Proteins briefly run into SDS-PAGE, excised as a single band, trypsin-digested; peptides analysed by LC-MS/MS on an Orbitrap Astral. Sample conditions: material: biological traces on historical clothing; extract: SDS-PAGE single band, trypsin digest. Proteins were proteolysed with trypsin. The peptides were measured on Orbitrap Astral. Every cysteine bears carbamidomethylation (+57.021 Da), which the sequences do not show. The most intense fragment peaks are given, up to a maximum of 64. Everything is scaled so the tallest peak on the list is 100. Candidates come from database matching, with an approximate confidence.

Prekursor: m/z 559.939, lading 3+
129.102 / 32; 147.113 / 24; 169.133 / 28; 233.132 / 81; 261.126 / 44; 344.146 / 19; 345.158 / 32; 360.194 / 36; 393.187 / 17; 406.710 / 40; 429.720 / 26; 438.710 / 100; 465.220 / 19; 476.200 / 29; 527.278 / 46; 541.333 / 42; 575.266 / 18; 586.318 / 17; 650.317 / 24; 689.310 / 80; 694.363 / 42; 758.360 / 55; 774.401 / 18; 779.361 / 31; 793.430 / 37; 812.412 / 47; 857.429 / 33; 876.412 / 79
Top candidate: SHHNVGGLPEEM(ox)NLK
Assignment confidence: 0.99
Molecular formula: C70H112N22O24S; Intensity explained: 54%; Backbone bonds with an ion: 7 of 14; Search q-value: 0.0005; Observed mass: 1676.795 Da; Order not fixed by the main ion series: S1-N4, E11-L14
Explained peaks: 147.113 [y1], 650.317 [y5], 779.361 [y6], 876.412 [y7], 438.710 [y7²⁺], 476.200 [b4], 575.266 [b5], 689.310 [b7], 345.158 [b7²⁺], 129.102 [y1-H2O], 586.318 [y5-CH4SO], 812.412 [y7-CH4SO], 406.710 [y7-CH4SO²⁺], 344.146 [b3-H2O], 393.187 [b8-NH3²⁺]